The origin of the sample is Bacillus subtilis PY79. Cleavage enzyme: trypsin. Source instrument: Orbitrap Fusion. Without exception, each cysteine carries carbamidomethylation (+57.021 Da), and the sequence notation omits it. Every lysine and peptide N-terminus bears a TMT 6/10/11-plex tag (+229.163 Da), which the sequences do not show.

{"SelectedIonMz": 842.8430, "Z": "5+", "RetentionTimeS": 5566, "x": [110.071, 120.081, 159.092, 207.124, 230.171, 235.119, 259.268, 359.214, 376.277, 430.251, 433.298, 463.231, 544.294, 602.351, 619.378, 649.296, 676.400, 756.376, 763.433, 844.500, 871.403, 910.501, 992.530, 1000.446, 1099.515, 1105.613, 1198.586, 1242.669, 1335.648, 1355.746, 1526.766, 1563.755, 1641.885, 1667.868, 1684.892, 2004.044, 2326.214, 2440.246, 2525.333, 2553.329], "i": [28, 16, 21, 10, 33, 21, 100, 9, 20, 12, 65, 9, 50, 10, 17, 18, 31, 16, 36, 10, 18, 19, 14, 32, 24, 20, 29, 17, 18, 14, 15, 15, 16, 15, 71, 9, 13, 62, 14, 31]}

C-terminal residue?
That is lysine (K).

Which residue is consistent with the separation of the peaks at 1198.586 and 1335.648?
Between the peaks lies a gap of 137.062, matching histidine (H), for which the residue mass is 137.059.

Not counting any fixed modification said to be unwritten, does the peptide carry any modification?
Yes, specifically deamidation on N5.

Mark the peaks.
y1 at 376.277; y2 at 433.298; y3 at 619.378; y4 at 676.400; y5 at 763.433; y6 at 910.501; b1 at 359.214; b2 at 430.251; b3 at 544.294; b5 at 756.376; b6 at 871.403; b7 at 1000.446; b8 at 1099.515; b9 at 1198.586; b10 at 1335.648; b12 at 1563.755; b16 at 2326.214; b17 at 2440.246; b18 at 2553.329; y3-NH3 at 602.351; a18 at 2525.333; int. PH-CO at 207.124; int. PH at 235.119; int. PHID at 463.231; int. PHIDAD at 649.296; imm. H at 110.071; imm. F at 120.081; imm. W at 159.092; intact tag at 230.171

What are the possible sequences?
EANPN(+0.98)DEVVHIDLYKENIPHIDADVFSGWGK, probability 0.98

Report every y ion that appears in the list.
y1, y2, y3, y4, y5 and y6.

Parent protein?
FMN-dependent NADH:quinone oxidoreductase 2 (azoR2, O32224), residues 32 to 62.

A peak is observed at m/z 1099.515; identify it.
Peak m/z 1099.515 -> b8: the first 8 residues (EANPNDEV), charge 1+.